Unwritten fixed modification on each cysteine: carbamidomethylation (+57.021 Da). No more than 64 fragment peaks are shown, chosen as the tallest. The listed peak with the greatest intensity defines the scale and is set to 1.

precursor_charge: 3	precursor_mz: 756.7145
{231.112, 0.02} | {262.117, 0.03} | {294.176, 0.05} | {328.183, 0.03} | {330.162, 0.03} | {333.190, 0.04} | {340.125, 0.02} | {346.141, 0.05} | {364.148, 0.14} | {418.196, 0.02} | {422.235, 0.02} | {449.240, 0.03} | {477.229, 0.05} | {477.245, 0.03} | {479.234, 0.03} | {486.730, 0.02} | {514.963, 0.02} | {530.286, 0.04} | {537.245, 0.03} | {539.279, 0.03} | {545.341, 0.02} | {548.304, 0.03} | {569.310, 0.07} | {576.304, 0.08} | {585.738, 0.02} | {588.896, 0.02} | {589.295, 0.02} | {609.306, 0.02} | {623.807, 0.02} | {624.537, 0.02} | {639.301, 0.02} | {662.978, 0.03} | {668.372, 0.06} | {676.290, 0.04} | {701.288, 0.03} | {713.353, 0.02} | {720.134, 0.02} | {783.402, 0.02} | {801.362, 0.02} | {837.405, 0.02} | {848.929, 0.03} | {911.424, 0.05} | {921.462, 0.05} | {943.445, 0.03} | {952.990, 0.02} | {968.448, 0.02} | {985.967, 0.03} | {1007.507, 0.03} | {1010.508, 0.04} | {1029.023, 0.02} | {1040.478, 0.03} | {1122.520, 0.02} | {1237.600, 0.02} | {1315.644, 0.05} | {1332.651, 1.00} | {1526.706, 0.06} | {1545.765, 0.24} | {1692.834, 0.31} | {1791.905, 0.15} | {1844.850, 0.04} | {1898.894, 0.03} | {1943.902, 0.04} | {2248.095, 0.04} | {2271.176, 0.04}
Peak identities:
294.176 → y2 +FK
422.235 → y3 +Q
569.310 → y4 +F
668.372 → y5 +V
783.402 → y6 +D
1007.507 → y8 +SH
1122.520 → y9 +D
1332.651 → y11 +PL
1545.765 → y14 +GGV
1692.834 → y15 +F
1791.905 → y16 +V
952.990 → y17²⁺ +L
1010.508 → y18²⁺ +D
364.148 → b3 +FTD
477.229 → b4 +L
576.304 → b5 +V
837.405 → b8 +FGG
609.306 → y10-H2O²⁺
1315.644 → y11-NH3
231.112 → b2-H2O
346.141 → b3-H2O
449.240 → a4
548.304 → a5
262.117 → internal FGG
328.183 → internal DLV
330.162 → internal TDL
340.125 → internal DSH
Peptide call: FTDLVFGGVPLDSHDVFQFK - 0.99
Elemental formula: C108H154N24O30
Theoretical neutral mass: 2267.1263 Da
Intensity explained: 71%
Cleavages seen: 14 of 19
Precursor neutral mass: 2267.122 Da
Order not fixed by the main ion series: F1-T2, P10-L11, S13-H14, F19-K20

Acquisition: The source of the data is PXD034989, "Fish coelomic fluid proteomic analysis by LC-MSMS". Enzyme: trypsin. Spectra were acquired on timsTOF Pro.